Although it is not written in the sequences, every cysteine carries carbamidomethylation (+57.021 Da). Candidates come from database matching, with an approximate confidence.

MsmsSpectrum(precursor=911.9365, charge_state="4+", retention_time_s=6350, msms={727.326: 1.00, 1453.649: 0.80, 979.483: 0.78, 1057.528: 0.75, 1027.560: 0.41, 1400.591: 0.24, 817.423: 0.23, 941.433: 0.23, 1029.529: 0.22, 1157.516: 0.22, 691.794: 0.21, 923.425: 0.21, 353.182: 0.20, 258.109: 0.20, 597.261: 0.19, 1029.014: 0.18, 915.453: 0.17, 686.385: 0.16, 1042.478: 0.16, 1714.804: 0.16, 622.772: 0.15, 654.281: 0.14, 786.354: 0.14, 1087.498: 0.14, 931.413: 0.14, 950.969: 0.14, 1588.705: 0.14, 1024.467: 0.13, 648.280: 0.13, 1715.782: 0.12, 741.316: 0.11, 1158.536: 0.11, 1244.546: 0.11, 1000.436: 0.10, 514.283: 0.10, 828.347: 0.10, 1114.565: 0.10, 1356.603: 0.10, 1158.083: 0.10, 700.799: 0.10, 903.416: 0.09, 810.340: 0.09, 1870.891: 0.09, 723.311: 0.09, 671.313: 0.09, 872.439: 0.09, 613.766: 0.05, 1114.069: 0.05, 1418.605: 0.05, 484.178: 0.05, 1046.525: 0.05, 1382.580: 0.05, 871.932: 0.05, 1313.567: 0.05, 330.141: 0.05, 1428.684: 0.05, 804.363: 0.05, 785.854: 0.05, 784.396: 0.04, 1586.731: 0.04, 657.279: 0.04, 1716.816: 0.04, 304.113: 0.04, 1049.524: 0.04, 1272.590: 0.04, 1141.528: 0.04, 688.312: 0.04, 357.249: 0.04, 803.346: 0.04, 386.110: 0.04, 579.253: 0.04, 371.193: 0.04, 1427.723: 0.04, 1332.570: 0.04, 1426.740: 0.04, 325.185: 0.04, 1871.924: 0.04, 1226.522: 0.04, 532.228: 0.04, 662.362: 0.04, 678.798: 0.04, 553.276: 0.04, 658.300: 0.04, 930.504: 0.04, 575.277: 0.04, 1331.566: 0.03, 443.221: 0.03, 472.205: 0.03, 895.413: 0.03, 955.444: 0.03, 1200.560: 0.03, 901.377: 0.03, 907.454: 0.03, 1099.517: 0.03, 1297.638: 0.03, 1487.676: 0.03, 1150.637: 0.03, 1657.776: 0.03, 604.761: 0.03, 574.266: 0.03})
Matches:
- SDSHGLGSSLTDSSSLGVGASCRPSSQPIMSQNLPK (high, 99%)
Calculated monoisotopic mass: 3643.7206 Da | Mass error: -1.0 ppm | Share of listed intensity explained: 55% | Cleavages seen: 24 of 35 | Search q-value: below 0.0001 | From protein: SLIT-ROBO Rho GTPase-activating protein 2 (Srgap2, Q91Z67) | Species: Mus musculus | Residues the ladder does not order: S1-G5, C22-R23, S25-Q27, S31-N33, L34-K36
Peak annotations:
979.483 → y18(2+)
1057.528 → y20(2+)
1027.560 → y9
1400.591 → b15-H2O
817.423 → y7
941.433 → b10
1157.516 → b12
923.425 → b10-H2O
597.261 → b6
1029.014 → y19(2+)
915.453 → y16(2+)
686.385 → y6
1042.478 → b11
622.772 → b13(2+)
654.281 → b7
950.969 → y17(2+)
1588.705 → b17
1024.467 → b11-H2O
741.316 → b8
1158.536 → b24(2+)
1244.546 → b13
514.283 → y9(2+)
828.347 → b9
1114.565 → y21(2+)+i
700.799 → b15-H2O(2+)
810.340 → b9-H2O
723.311 → b8-H2O
671.313 → internal-PIMSQN
872.439 → y15(2+)+i
613.766 → b13-H2O(2+)
1114.069 → y21(2+)
1418.605 → b15
484.178 → b5
871.932 → y15(2+)
1313.567 → b14-H2O
330.141 → internal-SQN
785.854 → b17-H2O(2+)
657.279 → b14-H2O(2+)
304.113 → internal-TDS
357.249 → y3
579.253 → b12(2+)
1332.570 → b14+i
1426.740 → y13
325.185 → internal-NLP
1226.522 → b13-H2O
930.504 → y8
1331.566 → b14
443.221 → internal-SQNL

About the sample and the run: This sample is of Mus musculus origin. Recorded for this sample: material: whole brain lysate immunoprecipitate; treatment: anti-Gαo IP, GTPγS; dose: 100 µM nucleotide; extract: gel plug in-gel tryptic digest. Protein cleavage by trypsin. The experiment used Q Exactive Plus as its mass spectrometer.